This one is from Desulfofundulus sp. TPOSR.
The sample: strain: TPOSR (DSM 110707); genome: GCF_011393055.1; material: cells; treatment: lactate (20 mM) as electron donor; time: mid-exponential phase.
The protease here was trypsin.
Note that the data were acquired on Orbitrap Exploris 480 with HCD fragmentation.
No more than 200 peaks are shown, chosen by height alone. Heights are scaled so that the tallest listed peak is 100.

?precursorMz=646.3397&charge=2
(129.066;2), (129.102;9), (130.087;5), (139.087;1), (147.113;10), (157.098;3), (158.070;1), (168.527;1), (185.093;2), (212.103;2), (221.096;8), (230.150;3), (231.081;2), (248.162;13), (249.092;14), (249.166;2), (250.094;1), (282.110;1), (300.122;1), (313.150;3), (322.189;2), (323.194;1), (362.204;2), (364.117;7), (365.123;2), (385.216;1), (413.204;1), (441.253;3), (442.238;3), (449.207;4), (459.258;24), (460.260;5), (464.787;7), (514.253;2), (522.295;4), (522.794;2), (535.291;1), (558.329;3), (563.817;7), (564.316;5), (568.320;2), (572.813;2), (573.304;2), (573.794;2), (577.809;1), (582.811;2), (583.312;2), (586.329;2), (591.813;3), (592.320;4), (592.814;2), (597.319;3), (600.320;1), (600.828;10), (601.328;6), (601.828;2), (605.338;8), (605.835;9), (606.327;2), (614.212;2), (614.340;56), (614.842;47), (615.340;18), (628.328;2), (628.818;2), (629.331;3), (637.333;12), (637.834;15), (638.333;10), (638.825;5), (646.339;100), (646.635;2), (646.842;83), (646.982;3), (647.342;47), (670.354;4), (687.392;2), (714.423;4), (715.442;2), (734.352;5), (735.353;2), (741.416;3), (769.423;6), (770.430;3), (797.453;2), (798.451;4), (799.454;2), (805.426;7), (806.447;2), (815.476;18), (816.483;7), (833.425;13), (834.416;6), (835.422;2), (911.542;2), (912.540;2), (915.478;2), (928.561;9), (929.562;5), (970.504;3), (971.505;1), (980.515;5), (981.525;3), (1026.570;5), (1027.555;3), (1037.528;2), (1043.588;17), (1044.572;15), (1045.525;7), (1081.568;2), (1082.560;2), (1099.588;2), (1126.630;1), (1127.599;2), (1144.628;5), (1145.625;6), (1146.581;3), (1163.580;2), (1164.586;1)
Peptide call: M[+15.9949]TDITRVPNTK
How sure: high, 99%
Formula: C53H94N16O19S
Backbone bonds with an ion: 10 of 10
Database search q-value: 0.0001
Observed mass: 1290.665 Da
Order not shown by the fragments: none
Peaks accounted for: 147.11 y1; 248.16 y2; 362.20 y3; 459.26 y4; 558.33 y5; 714.42 y6; 815.48 y7; 928.56 y8; 464.79 y8++; 1043.59 y9; 522.30 y9++; 1144.63 y10; 249.09 b2; 364.12 b3; 734.35 b6; 833.43 b7; 129.10 y1-H2O; 130.09 y1-NH3; 230.15 y2-H2O; 441.25 y4-H2O; 442.24 y4-NH3; 798.45 y7-NH3; 911.54 y8-NH3; 1026.57 y9-NH3; 1126.63 y10-H2O; 1127.60 y10-NH3; 563.82 y10-H2O++; 185.09 b2-CH4SO; 231.08 b2-H2O; 300.12 b3-CH4SO; 413.20 b4-CH4SO; 670.35 b6-CH4SO; 769.42 b7-CH4SO; 980.52 b9-CH4SO; 514.25 b9-NH3++; 1081.57 b10-CH4SO; 221.10 a2; 805.43 a7; 614.34 p-CH4SO++; 637.33 p-H2O++; 637.83 p-NH3++; 646.34 p++; 212.10 internal-PN; 313.15 internal-PNT; 249.17 y2 iso1; 250.09 b2 iso1; 365.12 b3 iso1; 460.26 y4 iso1; 522.79 y9++ iso1; 564.32 y10-H2O++ iso1; 614.84 p-CH4SO++ iso1; 615.34 p-CH4SO++ iso2; 638.33 p-NH3++ iso1; 646.84 p++ iso1; 647.34 p++ iso2; 735.35 b6 iso1; 770.43 b7-CH4SO iso1; 799.45 y7-NH3 iso1; 816.48 y7 iso1; 912.54 y8-NH3 iso1; 929.56 y8 iso1; 981.53 b9-CH4SO iso1; 1145.63 y10 iso1